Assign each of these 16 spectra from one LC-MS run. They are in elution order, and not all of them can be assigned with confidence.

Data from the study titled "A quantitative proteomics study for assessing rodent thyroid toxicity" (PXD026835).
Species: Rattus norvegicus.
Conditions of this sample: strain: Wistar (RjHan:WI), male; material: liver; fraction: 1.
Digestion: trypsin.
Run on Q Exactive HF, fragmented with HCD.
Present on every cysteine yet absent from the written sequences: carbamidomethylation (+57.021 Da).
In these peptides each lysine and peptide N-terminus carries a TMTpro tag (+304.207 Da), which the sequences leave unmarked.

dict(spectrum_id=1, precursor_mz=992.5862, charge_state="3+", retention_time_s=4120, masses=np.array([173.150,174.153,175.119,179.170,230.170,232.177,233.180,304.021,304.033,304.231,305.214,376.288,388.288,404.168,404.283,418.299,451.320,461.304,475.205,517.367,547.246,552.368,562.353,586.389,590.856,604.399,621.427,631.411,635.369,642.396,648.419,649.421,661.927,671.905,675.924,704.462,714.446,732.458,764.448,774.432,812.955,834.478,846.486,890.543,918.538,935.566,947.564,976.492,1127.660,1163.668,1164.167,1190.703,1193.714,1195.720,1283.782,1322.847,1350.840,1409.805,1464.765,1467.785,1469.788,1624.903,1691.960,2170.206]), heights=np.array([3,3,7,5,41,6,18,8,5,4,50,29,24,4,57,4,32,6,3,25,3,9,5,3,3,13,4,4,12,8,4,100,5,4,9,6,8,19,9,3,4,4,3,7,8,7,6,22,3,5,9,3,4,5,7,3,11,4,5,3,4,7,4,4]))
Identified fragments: 451.32: y1, 552.37: y2, 649.42: y3, 764.45: y4, 1283.78: y6, 642.40: y6²⁺, 1624.90: y9, 812.96: y9²⁺, 404.28: b1, 517.37: b2, 604.40: b3, 732.46: b4, 918.54: b5, 1350.84: b6, 675.92: b6²⁺, 1691.96: b9, 846.49: b9²⁺, 1163.67: b12²⁺, 631.41: y3-H2O, 586.39: b3-H2O, 714.45: b4-H2O, 376.29: a1, 704.46: a4, 890.54: a5, 1322.85: a6, 635.37: int(DSK), 774.43: int(KPED), 834.48: int(SQWK), 976.49: int(PEDSKD), 305.21: cleaved tag, 1164.17: b12²⁺+i
Suggested sequence: VLSQWKPEDSKDPTK selected as M+1 (almost certain)
Theoretical neutral mass: 2973.7281 Da
Intensity explained: 69%
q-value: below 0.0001
Measured neutral mass: 2974.737 Da (M+1 peak)

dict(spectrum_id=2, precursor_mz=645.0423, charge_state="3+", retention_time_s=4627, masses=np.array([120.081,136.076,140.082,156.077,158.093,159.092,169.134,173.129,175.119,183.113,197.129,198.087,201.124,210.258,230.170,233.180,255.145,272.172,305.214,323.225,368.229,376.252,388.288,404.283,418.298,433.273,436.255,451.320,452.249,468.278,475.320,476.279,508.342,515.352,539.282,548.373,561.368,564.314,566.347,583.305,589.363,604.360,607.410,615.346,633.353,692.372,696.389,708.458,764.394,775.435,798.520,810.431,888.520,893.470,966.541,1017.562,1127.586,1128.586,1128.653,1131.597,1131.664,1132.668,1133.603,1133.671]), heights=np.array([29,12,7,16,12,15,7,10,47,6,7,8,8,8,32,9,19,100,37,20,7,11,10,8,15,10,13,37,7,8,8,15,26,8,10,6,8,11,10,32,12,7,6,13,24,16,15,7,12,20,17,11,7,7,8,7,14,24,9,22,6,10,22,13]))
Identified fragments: 451.32: y1, 508.34: y2, 607.41: y3, 708.46: y4, 468.28: b1, 583.31: b2, 696.39: b3, 810.43: b4, 893.47: b5-H2O, 136.08: Imm-Y, 305.21: cleaved tag
Suggested sequence: YDINTVNVTVGK selected as M+2 (almost certain)
Theoretical neutral mass: 1930.1021 Da
Intensity explained: 20%
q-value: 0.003
Measured neutral mass: 1932.105 Da (M+2 peak)

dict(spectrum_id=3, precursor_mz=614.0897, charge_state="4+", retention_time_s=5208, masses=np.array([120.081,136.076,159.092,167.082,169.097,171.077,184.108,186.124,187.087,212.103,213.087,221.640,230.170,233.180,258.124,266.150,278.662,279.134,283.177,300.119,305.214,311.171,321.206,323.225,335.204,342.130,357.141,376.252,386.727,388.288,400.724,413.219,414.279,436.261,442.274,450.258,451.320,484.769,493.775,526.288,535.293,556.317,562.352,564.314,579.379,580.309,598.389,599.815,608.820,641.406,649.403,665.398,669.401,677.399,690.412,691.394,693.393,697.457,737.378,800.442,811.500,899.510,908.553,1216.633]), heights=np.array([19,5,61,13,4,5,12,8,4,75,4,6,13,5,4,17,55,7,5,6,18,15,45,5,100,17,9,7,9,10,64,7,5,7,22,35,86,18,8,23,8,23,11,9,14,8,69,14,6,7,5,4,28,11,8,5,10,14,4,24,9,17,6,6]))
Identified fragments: 451.32: y1, 598.39: y2, 697.46: y3, 811.50: y4, 908.55: y5, 442.27: b1, 221.64: b1²⁺, 556.32: b2, 278.66: b2²⁺, 669.40: b3, 335.20: b3²⁺, 800.44: b4, 400.72: b4²⁺, 899.51: b5, 450.26: b5²⁺, 493.78: b6²⁺, 1216.63: b8, 608.82: b8²⁺, 737.38: b10²⁺, 484.77: b6-H2O²⁺, 535.29: b7-H2O²⁺, 599.82: b8-H2O²⁺, 414.28: a1, 641.41: a3, 169.10: int(AP), 184.11: int(PN-CO), 212.10: int(PN), 258.12: int(WA), 311.17: int(PNV), 120.08: Imm-F, 159.09: Imm-W, 305.21: cleaved tag
Suggested sequence: HNIMVSTEWAAPNVFK selected as M+1 (almost certain)
Theoretical neutral mass: 2451.3230 Da
Intensity explained: 73%
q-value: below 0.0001
Measured neutral mass: 2452.330 Da (M+1 peak)

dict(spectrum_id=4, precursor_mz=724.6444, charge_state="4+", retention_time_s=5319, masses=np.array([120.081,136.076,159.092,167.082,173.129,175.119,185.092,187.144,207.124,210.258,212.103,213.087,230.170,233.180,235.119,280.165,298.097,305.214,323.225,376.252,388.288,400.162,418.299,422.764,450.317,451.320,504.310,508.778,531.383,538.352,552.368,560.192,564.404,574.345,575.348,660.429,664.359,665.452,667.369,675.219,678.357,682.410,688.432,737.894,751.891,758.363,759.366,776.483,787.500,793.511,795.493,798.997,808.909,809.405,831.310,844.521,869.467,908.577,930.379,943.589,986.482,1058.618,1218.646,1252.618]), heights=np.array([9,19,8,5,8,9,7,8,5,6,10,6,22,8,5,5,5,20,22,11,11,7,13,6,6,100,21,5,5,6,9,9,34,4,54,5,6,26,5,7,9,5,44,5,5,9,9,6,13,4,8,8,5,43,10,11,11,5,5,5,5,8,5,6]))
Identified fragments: 451.32: y1, 564.40: y2, 665.45: y3, 793.51: y4, 376.25: b1, 504.31: b3, 575.35: b4, 688.43: b5, 787.50: b6, 844.52: b7, 943.59: b8, 1058.62: b9, 1218.65: b10, 678.36: b11²⁺, 751.89: b12²⁺, 809.41: b13²⁺, 776.48: y4-NH3, 986.48: b17-H2O²⁺, 167.08: int(PS-H2O), 185.09: int(PS), 213.09: int(DP), 298.10: int(CH), 400.16: int(HFD), 560.19: int(N[Deamidated]CHF), 120.08: Imm-F, 305.21: cleaved tag
Suggested sequence: AGAAIVGVN[Deamidated]CHFDPSTSLQTIK (almost certain)
Theoretical neutral mass: 2894.5457 Da
Precursor mass error: +1.0 ppm
Intensity explained: 60%
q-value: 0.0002
Measured neutral mass: 2894.548 Da

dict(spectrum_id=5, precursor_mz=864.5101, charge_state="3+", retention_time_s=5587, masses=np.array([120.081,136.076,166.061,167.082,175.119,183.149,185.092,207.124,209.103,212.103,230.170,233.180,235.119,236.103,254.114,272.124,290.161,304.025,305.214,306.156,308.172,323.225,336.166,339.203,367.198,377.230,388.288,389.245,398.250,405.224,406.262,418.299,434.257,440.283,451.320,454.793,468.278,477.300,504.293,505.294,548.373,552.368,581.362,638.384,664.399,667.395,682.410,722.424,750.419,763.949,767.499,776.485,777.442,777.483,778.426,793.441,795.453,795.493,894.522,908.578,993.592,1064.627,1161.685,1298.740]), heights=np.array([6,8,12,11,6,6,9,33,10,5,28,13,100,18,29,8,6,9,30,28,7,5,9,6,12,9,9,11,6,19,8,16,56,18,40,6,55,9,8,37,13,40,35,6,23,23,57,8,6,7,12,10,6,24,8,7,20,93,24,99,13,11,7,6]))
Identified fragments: 451.32: y1, 552.37: y2, 667.40: y3, 795.45: y4, 894.52: y5, 993.59: y6, 1064.63: y7, 1298.74: y9, 793.44: y12²⁺, 468.28: b1, 581.36: b2, 682.41: b3, 795.49: b4, 908.58: b5, 763.95: b11²⁺, 777.44: y4-H2O, 778.43: y4-NH3, 664.40: b3-H2O, 777.48: b4-H2O, 1161.69: b8-H2O, 440.28: a1, 767.50: a4, 167.08: int(PS-H2O), 185.09: int(PS), 207.12: int(PH-CO), 209.10: int(HA), 235.12: int(PH), 254.11: int(PSS-H2O), 272.12: int(PSS), 306.16: int(PHA), 308.17: int(HAV), 405.22: int(PHAV), 504.29: int(PHAVV), 136.08: Imm-Y, 305.21: cleaved tag, 505.29: int(PHAVV)+i
Suggested sequence: YITLLPSSLPHAVVQDTK selected as M+1 (almost certain)
Theoretical neutral mass: 2589.5027 Da
Intensity explained: 76%
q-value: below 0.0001
Measured neutral mass: 2590.508 Da (M+1 peak)

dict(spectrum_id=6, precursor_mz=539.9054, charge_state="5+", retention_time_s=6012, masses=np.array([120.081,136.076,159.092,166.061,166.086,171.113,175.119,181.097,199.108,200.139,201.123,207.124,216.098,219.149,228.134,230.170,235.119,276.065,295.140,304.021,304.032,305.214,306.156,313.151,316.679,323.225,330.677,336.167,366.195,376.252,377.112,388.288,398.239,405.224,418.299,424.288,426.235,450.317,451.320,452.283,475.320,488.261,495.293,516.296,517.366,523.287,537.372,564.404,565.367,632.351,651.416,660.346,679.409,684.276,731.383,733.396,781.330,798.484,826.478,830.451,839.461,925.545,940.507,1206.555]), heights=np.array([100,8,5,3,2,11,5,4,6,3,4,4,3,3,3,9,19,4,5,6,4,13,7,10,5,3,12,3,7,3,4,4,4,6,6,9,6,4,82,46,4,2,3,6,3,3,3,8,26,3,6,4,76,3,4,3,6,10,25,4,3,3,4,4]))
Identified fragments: 451.32: y1, 564.40: y2, 839.46: y4, 940.51: y5, 452.28: b1, 565.37: b2, 679.41: b3, 826.48: b4, 925.55: b5, 424.29: a1, 537.37: a2, 651.42: a3, 798.48: a4, 171.11: int(AV), 181.10: int(PT-H2O), 199.11: int(PT), 200.14: int(IN-CO), 201.12: int(VT), 207.12: int(PH-CO), 216.10: int(TN), 228.13: int(IN), 235.12: int(PH), 276.07: int(CD), 295.14: int(PTN-H2O), 306.16: int(PHA), 313.15: int(PTN), 377.11: int(TCD), 405.22: int(PHAV), 426.24: int(PTNL), 523.29: int(PTNLP), 660.35: int(PTNLPH), 120.08: Imm-F, 305.21: cleaved tag
Suggested sequence: FINFVPTNLPHAVTCDIK selected as M+1 (almost certain)
Theoretical neutral mass: 2693.4860 Da
Intensity explained: 79%
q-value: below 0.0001
Measured neutral mass: 2694.491 Da (M+1 peak)

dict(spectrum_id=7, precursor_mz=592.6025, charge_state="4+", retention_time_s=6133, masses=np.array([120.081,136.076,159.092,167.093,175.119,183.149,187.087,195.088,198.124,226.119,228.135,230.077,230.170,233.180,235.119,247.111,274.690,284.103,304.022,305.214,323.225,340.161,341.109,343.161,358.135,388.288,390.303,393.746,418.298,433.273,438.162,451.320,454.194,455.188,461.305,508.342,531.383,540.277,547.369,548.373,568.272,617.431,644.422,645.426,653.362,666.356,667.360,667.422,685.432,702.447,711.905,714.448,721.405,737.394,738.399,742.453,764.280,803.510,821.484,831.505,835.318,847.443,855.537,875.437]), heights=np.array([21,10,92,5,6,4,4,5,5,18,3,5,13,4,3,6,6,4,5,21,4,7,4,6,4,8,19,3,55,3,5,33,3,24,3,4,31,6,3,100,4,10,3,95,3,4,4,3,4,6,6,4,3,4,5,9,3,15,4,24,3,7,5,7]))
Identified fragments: 451.32: y1, 548.37: y2, 274.69: y2²⁺, 685.43: y3, 742.45: y4, 855.54: y5, 711.91: y10²⁺, 418.30: b1, 531.38: b2, 645.43: b3, 831.51: b4, 667.42: y3-H2O, 390.30: a1, 617.43: a3, 803.51: a4, 167.09: int(GH-CO), 195.09: int(GH), 198.12: int(PQ-CO), 226.12: int(PQ), 228.14: int(LN), 230.08: int(ND), 235.12: int(HP), 340.16: int(PQN), 343.16: int(NDL), 358.14: int(QND), 455.19: int(PQND), 568.27: int(PQNDL), 159.09: Imm-W, 305.21: cleaved tag
Suggested sequence: ILNWIPQNDLLGHPK selected as M+1 (almost certain)
Theoretical neutral mass: 2365.3767 Da
Intensity explained: 78%
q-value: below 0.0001
Measured neutral mass: 2366.381 Da (M+1 peak)

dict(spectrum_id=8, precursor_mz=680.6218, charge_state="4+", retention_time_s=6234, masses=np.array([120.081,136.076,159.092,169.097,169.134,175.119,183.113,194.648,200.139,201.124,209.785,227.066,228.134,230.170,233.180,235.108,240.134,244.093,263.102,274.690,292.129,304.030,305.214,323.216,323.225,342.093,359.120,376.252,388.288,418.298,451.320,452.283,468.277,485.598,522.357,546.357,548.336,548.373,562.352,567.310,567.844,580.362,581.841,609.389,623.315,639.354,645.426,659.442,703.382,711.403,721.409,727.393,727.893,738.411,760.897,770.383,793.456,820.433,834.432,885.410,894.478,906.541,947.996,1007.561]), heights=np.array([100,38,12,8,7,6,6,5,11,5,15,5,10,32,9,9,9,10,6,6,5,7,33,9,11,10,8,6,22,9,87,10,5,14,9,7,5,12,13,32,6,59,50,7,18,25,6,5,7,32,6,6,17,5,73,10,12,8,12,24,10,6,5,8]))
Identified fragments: 451.32: y1, 580.36: y2, 711.40: y3, 452.28: b1, 567.31: b2, 581.84: b4²⁺, 639.35: b5²⁺, 703.38: b6²⁺, 760.90: b7²⁺, 834.43: b8²⁺, 948.00: b10²⁺, 562.35: y2-H2O, 770.38: y10-NH3²⁺, 200.14: int(LN-CO), 228.13: int(LN), 235.11: int(DF-CO), 244.09: int(DQ), 263.10: int(DF), 359.12: int(DQD), 548.34: int(KD), 120.08: Imm-F, 136.08: Imm-Y, 305.21: cleaved tag
Suggested sequence: FDYKDQDFLNLMEK selected as M+1 (almost certain)
Theoretical neutral mass: 2717.4556 Da
Intensity explained: 62%
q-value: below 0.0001
Measured neutral mass: 2718.458 Da (M+1 peak)

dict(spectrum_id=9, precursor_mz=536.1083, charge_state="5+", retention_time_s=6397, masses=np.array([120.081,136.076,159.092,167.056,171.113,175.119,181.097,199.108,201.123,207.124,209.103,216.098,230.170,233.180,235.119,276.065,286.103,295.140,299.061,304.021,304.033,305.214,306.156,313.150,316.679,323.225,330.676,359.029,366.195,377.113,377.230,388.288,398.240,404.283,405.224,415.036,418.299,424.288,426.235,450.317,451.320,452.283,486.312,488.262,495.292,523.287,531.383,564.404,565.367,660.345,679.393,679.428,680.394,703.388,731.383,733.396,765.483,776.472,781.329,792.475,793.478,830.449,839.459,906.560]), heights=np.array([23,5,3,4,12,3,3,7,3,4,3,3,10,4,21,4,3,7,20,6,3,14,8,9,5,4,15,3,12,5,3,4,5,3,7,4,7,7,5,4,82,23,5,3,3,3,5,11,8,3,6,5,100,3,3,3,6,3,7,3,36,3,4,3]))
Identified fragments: 451.32: y1, 564.40: y2, 679.43: y3, 839.46: y4, 452.28: b1, 565.37: b2, 680.39: b3, 793.48: b4, 906.56: b5, 424.29: a1, 765.48: a4, 171.11: int(AV), 181.10: int(PT-H2O), 199.11: int(PT), 201.12: int(VT), 207.12: int(PH-CO), 209.10: int(HA), 216.10: int(TN), 235.12: int(PH), 276.07: int(CD), 295.14: int(PTN-H2O), 306.16: int(PHA), 313.15: int(PTN), 377.11: int(TCD), 405.22: int(PHAV), 426.24: int(IPTN), 523.29: int(PTNLP), 660.35: int(PTNLPH), 120.08: Imm-F, 305.21: cleaved tag
Suggested sequence: FIDLIPTNLPHAVTCDIK selected as M+1 (almost certain)
Theoretical neutral mass: 2674.5013 Da
Intensity explained: 71%
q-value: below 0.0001
Measured neutral mass: 2675.505 Da (M+1 peak)

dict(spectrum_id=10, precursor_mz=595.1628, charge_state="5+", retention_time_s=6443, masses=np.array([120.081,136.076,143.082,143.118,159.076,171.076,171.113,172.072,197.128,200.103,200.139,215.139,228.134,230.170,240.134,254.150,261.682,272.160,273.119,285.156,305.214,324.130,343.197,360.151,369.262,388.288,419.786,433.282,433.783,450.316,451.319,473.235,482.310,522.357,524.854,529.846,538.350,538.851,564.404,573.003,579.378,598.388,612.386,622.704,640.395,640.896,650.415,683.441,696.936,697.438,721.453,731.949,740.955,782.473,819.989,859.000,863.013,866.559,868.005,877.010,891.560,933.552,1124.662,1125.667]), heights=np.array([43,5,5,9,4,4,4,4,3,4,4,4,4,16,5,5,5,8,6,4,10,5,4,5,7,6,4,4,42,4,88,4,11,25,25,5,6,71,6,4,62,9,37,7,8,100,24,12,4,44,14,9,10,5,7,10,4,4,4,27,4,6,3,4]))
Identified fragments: 451.32: y1, 522.36: y2, 261.68: y2²⁺, 579.38: y3, 650.42: y4, 721.45: y5, 891.56: y7, 369.26: b1²⁺, 866.56: b2, 433.78: b2²⁺, 482.31: b3²⁺, 538.85: b4²⁺, 612.39: b5²⁺, 640.90: b6²⁺, 697.44: b7²⁺, 740.96: b8²⁺, 819.99: b10²⁺, 877.01: b11²⁺, 933.55: b12²⁺, 1125.67: b16²⁺, 529.85: b4-H2O²⁺, 731.95: b8-H2O²⁺, 782.47: b9-H2O²⁺, 868.01: b11-H2O²⁺, 143.08: int(AA), 143.12: int(GI-CO), 159.08: int(TG), 171.11: int(GI), 172.07: int(GN), 197.13: int(IT-H2O), 200.10: int(AAG), 200.14: int(NI-CO), 215.14: int(IT), 228.13: int(NI), 254.15: int(ITG-H2O), 272.16: int(ITG), 273.12: int(TGN), 285.16: int(GNI), 343.20: int(TGLA), 360.15: int(STGN), 120.08: Imm-F, 305.21: cleaved tag
Suggested sequence: KEPLFGISTGNIITGLAAGAK selected as M+1 (almost certain)
Theoretical neutral mass: 2969.7735 Da
Intensity explained: 83%
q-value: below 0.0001
Measured neutral mass: 2970.778 Da (M+1 peak)

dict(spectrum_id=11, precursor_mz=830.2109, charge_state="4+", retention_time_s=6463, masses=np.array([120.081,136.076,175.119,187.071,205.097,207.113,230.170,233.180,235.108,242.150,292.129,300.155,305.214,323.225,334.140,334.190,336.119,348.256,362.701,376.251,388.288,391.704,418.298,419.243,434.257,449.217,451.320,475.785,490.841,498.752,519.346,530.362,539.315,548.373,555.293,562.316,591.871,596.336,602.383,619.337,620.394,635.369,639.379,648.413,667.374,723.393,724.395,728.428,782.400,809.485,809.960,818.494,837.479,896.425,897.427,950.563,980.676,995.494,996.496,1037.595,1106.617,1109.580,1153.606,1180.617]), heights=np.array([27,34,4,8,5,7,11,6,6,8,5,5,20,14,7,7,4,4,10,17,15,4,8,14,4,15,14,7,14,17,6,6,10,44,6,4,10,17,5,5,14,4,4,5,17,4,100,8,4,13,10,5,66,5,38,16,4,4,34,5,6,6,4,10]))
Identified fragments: 451.32: y1, 548.37: y2, 980.68: y3, 490.84: y3²⁺, 591.87: y5²⁺, 648.41: y6²⁺, 728.43: y7²⁺, 809.96: y8²⁺, 376.25: b1, 539.32: b2, 596.34: b3, 667.37: b4, 724.40: b5, 837.48: b6, 950.56: b7, 1037.60: b8, 530.36: y2-H2O, 1106.62: b9-H2O, 348.26: a1, 639.38: a4, 809.49: a6, 187.07: int(GE), 205.10: int(FG), 207.11: int(SF-CO), 235.11: int(SF), 242.15: int(LQ), 292.13: int(QY), 300.16: int(GEL), 334.14: int(FGE), 635.37: int(SDK), 120.08: Imm-F, 136.08: Imm-Y, 305.21: cleaved tag
Suggested sequence: AYGAGLLSSFGELQYCLSDKPK selected as M+1 (almost certain)
Theoretical neutral mass: 3315.7995 Da
Intensity explained: 64%
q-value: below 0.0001
Measured neutral mass: 3316.814 Da (M+1 peak)

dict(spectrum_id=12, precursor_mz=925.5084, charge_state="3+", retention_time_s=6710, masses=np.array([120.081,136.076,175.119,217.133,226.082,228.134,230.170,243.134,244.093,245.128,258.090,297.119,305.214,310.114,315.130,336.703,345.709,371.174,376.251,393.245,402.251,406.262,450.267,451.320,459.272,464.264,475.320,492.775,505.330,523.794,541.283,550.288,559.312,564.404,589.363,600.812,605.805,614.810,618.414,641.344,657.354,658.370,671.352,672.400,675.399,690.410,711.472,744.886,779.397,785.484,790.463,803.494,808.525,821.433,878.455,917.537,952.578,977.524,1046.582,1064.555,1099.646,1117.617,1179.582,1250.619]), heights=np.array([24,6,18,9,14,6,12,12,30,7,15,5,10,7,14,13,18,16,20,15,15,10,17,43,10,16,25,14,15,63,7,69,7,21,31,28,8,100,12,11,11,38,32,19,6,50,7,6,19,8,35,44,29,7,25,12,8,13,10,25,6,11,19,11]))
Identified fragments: 451.32: y1, 564.40: y2, 711.47: y3, 808.53: y4, 952.58: y6, 1099.65: y7, 406.26: b1, 505.33: b2, 618.41: b3, 790.46: b5, 464.26: b6²⁺, 492.78: b7²⁺, 550.29: b8²⁺, 614.81: b9²⁺, 671.35: b10²⁺, 744.89: b11²⁺, 541.28: b8-H2O²⁺, 605.81: b9-H2O²⁺, 779.40: b12-H2O²⁺, 310.11: int(GDH), 120.08: Imm-F, 305.21: cleaved tag
Suggested sequence: TVIGDHGDELFSVFGSPFLK selected as M+1 (about even); TVIGDHGDEIFSVFGSPFLK selected as M+1 (about even)
The sequence fits with Ile and with Leu.
Measured neutral mass: 2773.503 Da (M+1 peak)

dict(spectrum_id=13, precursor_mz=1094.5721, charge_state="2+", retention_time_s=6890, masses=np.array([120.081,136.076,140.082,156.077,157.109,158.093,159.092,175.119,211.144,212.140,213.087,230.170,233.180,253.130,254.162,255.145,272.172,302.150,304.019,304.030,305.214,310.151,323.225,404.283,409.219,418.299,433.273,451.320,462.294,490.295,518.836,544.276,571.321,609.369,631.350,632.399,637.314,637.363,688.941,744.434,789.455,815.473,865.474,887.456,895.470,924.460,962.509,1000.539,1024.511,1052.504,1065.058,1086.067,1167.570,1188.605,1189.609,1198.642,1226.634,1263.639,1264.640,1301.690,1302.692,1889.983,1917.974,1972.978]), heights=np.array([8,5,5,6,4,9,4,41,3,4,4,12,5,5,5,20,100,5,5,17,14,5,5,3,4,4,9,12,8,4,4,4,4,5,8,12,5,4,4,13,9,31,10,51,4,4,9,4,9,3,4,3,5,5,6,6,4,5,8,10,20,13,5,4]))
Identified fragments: 175.12: y1, 272.17: y2, 571.32: y5, 962.51: y8, 1188.61: y10, 1301.69: y11, 433.27: b1, 490.30: b2, 637.36: b3, 887.46: b5, 1000.54: b6, 1226.63: b8, 157.11: y1-H2O, 158.09: y1-NH3, 254.16: y2-H2O, 255.15: y2-NH3, 609.37: a3, 1198.64: a8, 1086.07: parent-NH3²⁺, 211.14: int(LP), 302.15: int(PFG), 544.28: int(PFGLE), 120.08: Imm-F, 305.21: cleaved tag, 1189.61: y10+i
Suggested sequence: QGFIDLPEFPFGLEPR with a sodium ion in place of a proton (+21.982 Da) (unlocalised) (highly likely)
Measured neutral mass: 2187.130 Da

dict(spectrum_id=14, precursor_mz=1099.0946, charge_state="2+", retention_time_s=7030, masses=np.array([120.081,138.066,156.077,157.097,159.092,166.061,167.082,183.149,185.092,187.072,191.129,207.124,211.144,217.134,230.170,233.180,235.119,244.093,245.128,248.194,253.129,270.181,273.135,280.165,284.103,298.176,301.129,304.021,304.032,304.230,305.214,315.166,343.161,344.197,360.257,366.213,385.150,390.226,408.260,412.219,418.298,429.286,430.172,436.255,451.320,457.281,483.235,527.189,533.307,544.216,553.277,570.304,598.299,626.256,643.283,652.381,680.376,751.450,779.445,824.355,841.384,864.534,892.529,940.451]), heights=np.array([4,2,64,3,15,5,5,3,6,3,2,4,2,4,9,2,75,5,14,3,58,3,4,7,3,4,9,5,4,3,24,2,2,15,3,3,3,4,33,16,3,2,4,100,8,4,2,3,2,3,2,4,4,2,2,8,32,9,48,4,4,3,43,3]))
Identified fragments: 156.08: y1, 253.13: y2, 366.21: y3, 436.26: b1, 533.31: b2, 680.38: b3, 779.45: b4, 892.53: b5, 138.07: y1-H2O, 235.12: y2-H2O, 408.26: a1, 652.38: a3, 751.45: a4, 864.53: a5, 157.10: int(PS-CO), 167.08: int(PS-H2O), 183.15: int(IP-CO), 185.09: int(PS), 187.07: int(GE), 211.14: int(IP), 217.13: int(PF-CO), 244.09: int(GGE), 245.13: int(PF), 273.14: int(NW-CO), 280.17: int(IPS-H2O), 298.18: int(IPS), 301.13: int(NW), 315.17: int(SIN), 343.16: int(GGEV), 344.20: int(PFV), 412.22: int(PSIN), 430.17: int(WGGE), 457.28: int(PFVI), 598.30: int(PSINW), 120.08: Imm-F, 159.09: Imm-W, 305.21: cleaved tag
Suggested sequence: MPFVIPSINWGGEVIPH (almost certain)
Theoretical neutral mass: 2196.1726 Da
Precursor mass error: +0.9 ppm
Intensity explained: 87%
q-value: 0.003
Measured neutral mass: 2196.175 Da

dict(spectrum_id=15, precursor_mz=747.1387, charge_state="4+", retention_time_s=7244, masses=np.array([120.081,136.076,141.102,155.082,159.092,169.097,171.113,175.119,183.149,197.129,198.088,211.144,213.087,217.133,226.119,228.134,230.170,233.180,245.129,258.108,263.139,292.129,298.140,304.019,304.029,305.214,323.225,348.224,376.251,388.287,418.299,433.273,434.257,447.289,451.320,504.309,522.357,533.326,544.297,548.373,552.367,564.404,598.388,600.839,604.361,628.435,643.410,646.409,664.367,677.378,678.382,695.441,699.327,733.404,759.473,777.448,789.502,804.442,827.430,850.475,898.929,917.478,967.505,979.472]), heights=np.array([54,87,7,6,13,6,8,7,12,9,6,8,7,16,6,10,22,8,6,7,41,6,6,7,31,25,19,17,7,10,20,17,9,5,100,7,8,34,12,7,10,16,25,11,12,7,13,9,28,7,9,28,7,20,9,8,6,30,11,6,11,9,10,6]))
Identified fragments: 451.32: y1, 598.39: y2, 695.44: y3, 348.22: y3²⁺, 418.30: b1, 533.33: b2, 664.37: b3, 827.43: b4, 141.10: int(AP-CO), 169.10: int(AP), 171.11: int(IG), 217.13: int(PF-CO), 226.12: int(GAP), 245.13: int(PF), 120.08: Imm-F, 136.08: Imm-Y, 305.21: cleaved tag
Suggested sequence: IDMYADGTQDLMMM[Oxidation]IIGAPFK (less likely); IDMYADGTQDLMM[Oxidation]MIIGAPFK (less likely); IDMYADGTQDLM[Oxidation]MMIIGAPFK (less likely)
Too few site-determining ions to place the modification firmly.
Measured neutral mass: 2984.526 Da

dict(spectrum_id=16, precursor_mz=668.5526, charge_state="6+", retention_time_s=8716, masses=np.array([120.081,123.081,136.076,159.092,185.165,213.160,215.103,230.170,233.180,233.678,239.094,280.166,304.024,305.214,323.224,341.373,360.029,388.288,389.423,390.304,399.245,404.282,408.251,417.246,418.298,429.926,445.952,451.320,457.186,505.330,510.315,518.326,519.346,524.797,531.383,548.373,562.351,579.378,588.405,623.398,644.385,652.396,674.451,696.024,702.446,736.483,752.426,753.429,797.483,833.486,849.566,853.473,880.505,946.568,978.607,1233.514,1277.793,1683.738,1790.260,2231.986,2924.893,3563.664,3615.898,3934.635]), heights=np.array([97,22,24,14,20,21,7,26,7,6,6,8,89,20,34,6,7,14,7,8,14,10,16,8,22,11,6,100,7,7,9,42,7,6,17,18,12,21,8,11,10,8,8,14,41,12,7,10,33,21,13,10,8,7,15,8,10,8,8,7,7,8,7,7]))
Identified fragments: 451.32: y1, 579.38: y2, 797.48: y4, 399.25: y4²⁺, 418.30: b1, 531.38: b2, 588.41: b3, 702.45: b4, 833.49: b5, 946.57: b6, 562.35: y2-NH3, 390.30: a1, 674.45: a4, 457.19: int(PCAQ), 120.08: Imm-F, 305.21: cleaved tag
Suggested sequence: LLGNMIVIVLGHHLGKEFTPCAQAAFQK selected as M+1 (highly likely)
Theoretical neutral mass: 4004.2678 Da
Intensity explained: 40%
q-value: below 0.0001
Measured neutral mass: 4005.272 Da (M+1 peak)